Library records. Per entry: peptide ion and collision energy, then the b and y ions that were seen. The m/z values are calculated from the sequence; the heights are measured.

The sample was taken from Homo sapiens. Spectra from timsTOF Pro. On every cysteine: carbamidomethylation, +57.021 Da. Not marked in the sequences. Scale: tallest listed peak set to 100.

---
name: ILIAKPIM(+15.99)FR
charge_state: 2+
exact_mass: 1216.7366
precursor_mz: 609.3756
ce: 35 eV
mz: [227.175, 322.187, 340.259, 411.297, 469.223, 582.307, 679.360, 807.455, 878.492, 991.576, 1104.660]
h: [49, 17, 44, 47, 38, 49, 100, 46, 20, 36, 68]
annotation: ["b2", "y2", "b3", "b4", "y3", "y4", "y5", "y6", "y7", "y8", "y9"]

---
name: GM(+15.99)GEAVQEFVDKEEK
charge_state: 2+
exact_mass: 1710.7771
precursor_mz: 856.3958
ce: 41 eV
mz: [262.086, 276.155, 391.128, 405.198, 462.165, 533.293, 561.234, 648.320, 689.292, 747.388, 818.335, 894.457, 965.403, 1023.499, 1064.472, 1151.558, 1179.499, 1250.626, 1321.663, 1436.636, 1507.728]
h: [36, 36, 68, 30, 64, 100, 43, 75, 21, 22, 30, 58, 30, 32, 30, 52, 31, 26, 39, 6, 12]
annotation: ["b3", "y2", "b4", "y3", "b5", "y4", "b6", "y5", "b7", "y6", "b8", "y7", "b9", "y8", "b10", "y9", "b11", "y10", "y11", "b13", "y13"]

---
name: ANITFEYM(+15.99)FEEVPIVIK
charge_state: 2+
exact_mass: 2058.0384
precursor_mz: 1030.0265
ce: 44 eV
mz: [260.197, 299.171, 359.265, 400.219, 472.349, 547.287, 569.402, 668.471, 676.330, 797.513, 839.393, 926.556, 986.429, 1073.624, 1133.497, 1220.660, 1383.723, 1391.582, 1490.651, 1512.766]
h: [31, 32, 33, 92, 5, 39, 100, 22, 39, 33, 19, 20, 5, 15, 19, 9, 9, 5, 9, 7]
annotation: ["y2", "b3", "y3", "b4", "y4", "b5", "y5", "y6", "b6", "y7", "b7", "y8", "b8", "y9", "b9", "y10", "y11", "b11", "b12", "y12"]

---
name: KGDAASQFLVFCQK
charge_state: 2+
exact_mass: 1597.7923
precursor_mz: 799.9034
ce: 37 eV
mz: [275.171, 301.151, 372.188, 435.202, 443.225, 530.257, 582.270, 658.315, 681.339, 794.423, 805.384, 918.468, 941.491, 1017.536, 1069.550, 1156.582, 1164.605, 1227.619, 1324.635, 1470.705]
h: [40, 39, 17, 26, 65, 43, 45, 56, 49, 8, 60, 32, 15, 100, 24, 23, 23, 48, 38, 25]
annotation: ["y2", "b3", "b4", "y3", "b5", "b6", "y4", "b7", "y5", "y6", "b8", "b9", "y7", "b10", "y8", "y9", "b11", "y10", "b12", "y13"]

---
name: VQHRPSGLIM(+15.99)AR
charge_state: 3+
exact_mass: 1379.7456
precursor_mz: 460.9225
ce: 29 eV
mz: [246.156, 261.151, 353.193, 365.193, 382.210, 393.191, 438.246, 494.788, 506.276, 508.787, 521.294, 568.306, 577.317, 641.346, 676.381, 762.401, 763.413, 860.466, 875.485]
h: [37, 54, 75, 22, 69, 30, 52, 67, 74, 77, 100, 50, 74, 44, 39, 23, 38, 34, 74]
annotation: ["y2", "b4++", "b6++", "b3", "y7++", "y3", "b8++", "b9++", "y4", "y9++", "b4", "b10++", "y10++", "y11++", "y6", "b7", "y7", "y8", "b8"]

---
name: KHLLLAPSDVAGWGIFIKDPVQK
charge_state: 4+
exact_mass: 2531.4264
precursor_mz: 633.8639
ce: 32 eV
mz: [266.161, 275.171, 338.729, 357.711, 374.240, 379.245, 387.255, 414.253, 471.293, 487.787, 488.285, 492.329, 537.819, 544.329, 572.840, 573.338, 586.320, 601.848, 605.413, 665.880, 676.450, 694.390, 694.888, 714.414, 729.909, 779.443, 779.941, 827.499, 836.956, 880.473, 928.999, 974.567, 975.562, 1074.631, 1087.651, 1144.672, 1145.668, 1330.752, 1387.773, 1388.769, 1458.810]
h: [59, 58, 36, 38, 27, 57, 40, 33, 100, 32, 65, 43, 17, 26, 48, 27, 41, 39, 29, 48, 66, 35, 52, 35, 29, 47, 27, 46, 23, 30, 22, 14, 30, 25, 33, 11, 10, 10, 29, 6, 19]
annotation: ["b2", "y2", "b6++", "y6++", "y3", "b3", "b7++", "y7++", "y4", "y8++", "b9++", "b4", "b10++", "y9++", "y10++", "b11++", "y5", "b12++", "b5", "y11++", "b6", "y12++", "b13++", "y6", "y13++", "y14++", "b15++", "y7", "y15++", "y16++", "y17++", "y8", "b9", "b10", "y9", "y10", "b11", "y11", "y12", "b13", "y13"]